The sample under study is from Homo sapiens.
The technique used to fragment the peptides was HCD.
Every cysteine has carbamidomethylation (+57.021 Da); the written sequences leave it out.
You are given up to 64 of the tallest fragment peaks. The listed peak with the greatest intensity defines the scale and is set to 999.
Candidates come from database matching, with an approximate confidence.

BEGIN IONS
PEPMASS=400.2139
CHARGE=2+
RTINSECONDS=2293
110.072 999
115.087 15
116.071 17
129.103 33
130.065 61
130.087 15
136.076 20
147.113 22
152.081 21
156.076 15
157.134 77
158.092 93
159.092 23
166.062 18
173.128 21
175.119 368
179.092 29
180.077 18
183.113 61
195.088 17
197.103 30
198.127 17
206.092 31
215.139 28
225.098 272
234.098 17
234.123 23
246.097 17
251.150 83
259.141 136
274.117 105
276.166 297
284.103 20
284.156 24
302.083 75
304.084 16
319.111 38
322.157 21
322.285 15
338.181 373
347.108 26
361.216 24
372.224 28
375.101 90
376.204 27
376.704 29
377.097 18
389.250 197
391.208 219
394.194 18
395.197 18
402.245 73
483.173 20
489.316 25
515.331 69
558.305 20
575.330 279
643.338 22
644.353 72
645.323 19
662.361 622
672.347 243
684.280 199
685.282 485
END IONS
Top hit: HSWLTR
Chance of being right: 0.70
Not ruled out: HSWITR (0.30)
These differ only by I and L, which have the same mass.
Explained peaks for the leading candidate:
110.072 → immonium H
158.092 → y1-NH3
159.092 → immonium W
175.119 → y1
197.103 → a2
215.139 → LT internal
225.098 → b2
259.141 → y2-NH3
274.117 → SW internal
276.166 → y2
372.224 → y3-NH3
389.250 → y3
391.208 → p-H2O²⁺
558.305 → y4-NH3
575.330 → y4
644.353 → y5-H2O
662.361 → y5